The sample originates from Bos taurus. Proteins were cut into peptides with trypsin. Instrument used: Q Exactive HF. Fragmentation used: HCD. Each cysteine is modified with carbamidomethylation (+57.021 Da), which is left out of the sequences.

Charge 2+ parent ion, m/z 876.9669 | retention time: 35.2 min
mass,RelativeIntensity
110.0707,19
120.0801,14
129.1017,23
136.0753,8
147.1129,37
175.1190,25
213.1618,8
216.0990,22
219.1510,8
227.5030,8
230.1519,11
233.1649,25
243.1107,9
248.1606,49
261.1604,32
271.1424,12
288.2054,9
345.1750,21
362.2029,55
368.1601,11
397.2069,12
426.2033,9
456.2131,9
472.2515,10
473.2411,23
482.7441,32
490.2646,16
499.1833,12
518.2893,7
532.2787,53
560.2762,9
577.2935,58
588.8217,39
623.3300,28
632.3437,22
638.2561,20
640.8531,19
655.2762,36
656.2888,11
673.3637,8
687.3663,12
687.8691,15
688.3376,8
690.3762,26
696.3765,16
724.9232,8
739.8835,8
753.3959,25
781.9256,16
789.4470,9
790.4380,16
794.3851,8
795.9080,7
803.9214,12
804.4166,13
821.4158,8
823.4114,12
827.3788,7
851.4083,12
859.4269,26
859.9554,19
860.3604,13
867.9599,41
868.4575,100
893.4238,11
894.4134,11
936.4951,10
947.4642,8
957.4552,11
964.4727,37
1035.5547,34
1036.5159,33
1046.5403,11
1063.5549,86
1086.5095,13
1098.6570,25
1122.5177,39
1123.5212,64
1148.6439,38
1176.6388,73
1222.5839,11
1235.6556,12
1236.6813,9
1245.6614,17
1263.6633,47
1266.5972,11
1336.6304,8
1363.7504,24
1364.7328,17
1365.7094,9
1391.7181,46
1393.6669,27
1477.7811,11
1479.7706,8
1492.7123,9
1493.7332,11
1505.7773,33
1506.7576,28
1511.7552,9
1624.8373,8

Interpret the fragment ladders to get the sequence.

The precursor, m/z 876.9669 with charge state 2+, has neutral mass 1751.919 Da.

y ladder, starting at 19.018 for water plus a proton, read from the C-terminus:
y1 147.1129: +128.0951 = K
y2 248.1606: +101.0477 = T
y3 362.2029: +114.0423 = N
y4 490.2646: +128.0617 = Q
y5 577.2935: +87.0289 = S
y6 690.3762: +113.0827 = L/I
y7 789.4470: +99.0708 = V
y 1098.6570: +309.2100 = a gap, not read here
From the final y ion to the whole peptide (MH+): 654.27 = a gap, not read here

b series, N-terminal end first, starting from the mass of a proton (1.007):
b 499.1833: +498.1760 = a gap, not read here
b 655.2762: +156.0929 = R
b 851.4083: +196.1321 = a gap that may be P + V (this step gives no order)
b 964.4727: +113.0644 = L/I
b 1063.5549: +99.0822 = V
b 1176.6388: +113.0839 = L/I
b 1263.6633: +87.0245 = S
b 1391.7181: +128.0548 = Q
b 1505.7773: +114.0592 = N
The gap from the last b ion to the whole peptide (MH+, less water) is 229.14, which corresponds to a gap that may be K + T (this step gives no order)

Reading, N- to C-terminus: [498.1760 Da]R[196.1321 Da]LVLSQNTK (unresolved stretches are given as masses). Leu and Ile weigh the same, so both are written L.

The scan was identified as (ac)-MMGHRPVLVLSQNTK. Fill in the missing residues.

Gap 498.1760 -> (ac)-MMGH (498.172)
Gap 196.1321 -> PV (196.121)
Total: 1751.917 Da calculated, 1751.919 Da from the precursor.

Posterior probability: 99%
Peaks accounted for:
  110.0707 H immonium
  129.1017 y1-H2O
  147.1129 y1
  213.1618 int(VL)
  216.0990 int(SQ)
  230.1519 y2-H2O
  243.1107 int(QN)
  248.1606 y2
  345.1750 y3-NH3
  362.2029 y3
  426.2033 b7^2+
  472.2515 y4-H2O
  473.2411 y4-NH3
  482.7441 b8^2+
  490.2646 y4
  499.1833 b4
  532.2787 b9^2+
  560.2762 y5-NH3
  577.2935 y5
  588.8217 b10^2+
  623.3300 b11-H2O^2+
  632.3437 b11^2+
  638.2561 b5-NH3
  655.2762 b5
  673.3637 y6-NH3
  687.3663 b12-H2O^2+
  687.8691 b12-H2O^2+ iso1
  690.3762 y6
  696.3765 b12^2+
  724.9232 y13^2+
  753.3959 b13^2+
  781.9256 y14-NH3^2+
  789.4470 y7
  790.4380 y14^2+
  803.9214 b14^2+
  804.4166 b14^2+ iso1
  823.4114 a7
  851.4083 b7
  867.9599 prec-H2O^2+
  868.4575 prec-NH3^2+
  936.4951 a8
  947.4642 b8-NH3
  964.4727 b8
  1035.5547 a9
  1046.5403 b9-NH3
  1063.5549 b9
  1098.6570 y10
  1148.6439 a10
  1176.6388 b10
  1245.6614 b11-H2O
  1263.6633 b11
  1391.7181 b12
  1477.7811 a13
  1505.7773 b13